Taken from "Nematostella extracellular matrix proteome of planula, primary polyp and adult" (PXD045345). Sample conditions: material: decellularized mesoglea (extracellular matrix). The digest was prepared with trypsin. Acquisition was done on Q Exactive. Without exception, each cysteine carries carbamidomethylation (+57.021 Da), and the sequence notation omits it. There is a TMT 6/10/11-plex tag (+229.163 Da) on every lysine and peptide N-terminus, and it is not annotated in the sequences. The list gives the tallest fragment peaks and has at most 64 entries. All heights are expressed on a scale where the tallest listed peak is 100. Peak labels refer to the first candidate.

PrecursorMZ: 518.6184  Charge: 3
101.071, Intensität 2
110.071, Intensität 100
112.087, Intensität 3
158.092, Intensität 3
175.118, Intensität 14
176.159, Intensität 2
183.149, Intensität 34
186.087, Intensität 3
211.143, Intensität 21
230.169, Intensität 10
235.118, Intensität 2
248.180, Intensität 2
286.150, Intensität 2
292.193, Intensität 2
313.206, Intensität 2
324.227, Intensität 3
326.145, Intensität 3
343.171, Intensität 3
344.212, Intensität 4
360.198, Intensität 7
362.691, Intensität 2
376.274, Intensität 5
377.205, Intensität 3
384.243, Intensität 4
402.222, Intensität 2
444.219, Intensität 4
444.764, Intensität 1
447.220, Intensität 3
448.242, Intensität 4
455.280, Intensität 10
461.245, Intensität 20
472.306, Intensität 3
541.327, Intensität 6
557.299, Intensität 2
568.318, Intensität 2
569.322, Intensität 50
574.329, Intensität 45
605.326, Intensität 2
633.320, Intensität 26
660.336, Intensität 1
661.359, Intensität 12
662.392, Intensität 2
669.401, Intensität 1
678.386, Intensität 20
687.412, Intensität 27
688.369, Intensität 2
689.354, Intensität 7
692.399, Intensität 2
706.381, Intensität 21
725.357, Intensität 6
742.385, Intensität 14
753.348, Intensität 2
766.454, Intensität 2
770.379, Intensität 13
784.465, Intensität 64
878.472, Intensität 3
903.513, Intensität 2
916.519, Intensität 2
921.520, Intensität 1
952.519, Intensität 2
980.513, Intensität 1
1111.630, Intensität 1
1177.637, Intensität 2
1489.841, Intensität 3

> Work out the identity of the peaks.
  101.071 imm. Q
  110.071 imm. H
  112.087 imm. R-NH3
  158.092 y1-NH3
  175.118 y1
  183.149 internal-PL-CO
  186.087 internal-AN
  211.143 internal-PL
  230.169 cleaved tag
  235.118 internal-HP
  286.150 y2-NH3
  324.227 internal-PLL
  343.171 y3-NH3
  344.212 y6^2
  360.198 y3
  377.205 b1
  384.243 b2-CH4SO
  444.219 y4-NH3
  448.242 b2
  455.280 b3-CH4SO
  461.245 y4
  557.299 y5-NH3
  569.322 b4-CH4SO
  574.329 y5
  605.326 a4
  633.320 b4
  669.401 y6-H2O
  687.412 y6
  706.381 b5-CH4SO
  742.385 a5
  753.348 b5-NH3
  766.454 y7-H2O
  770.379 b5
  784.465 y7
  903.513 y8-H2O
  916.519 b7-CH4SO
  921.520 y8
  952.519 a7
  980.513 b7
  1177.637 y11

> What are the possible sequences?
M[Oxidation]AANHPLLTGQR - confident, 99%

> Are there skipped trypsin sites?
Count: 0.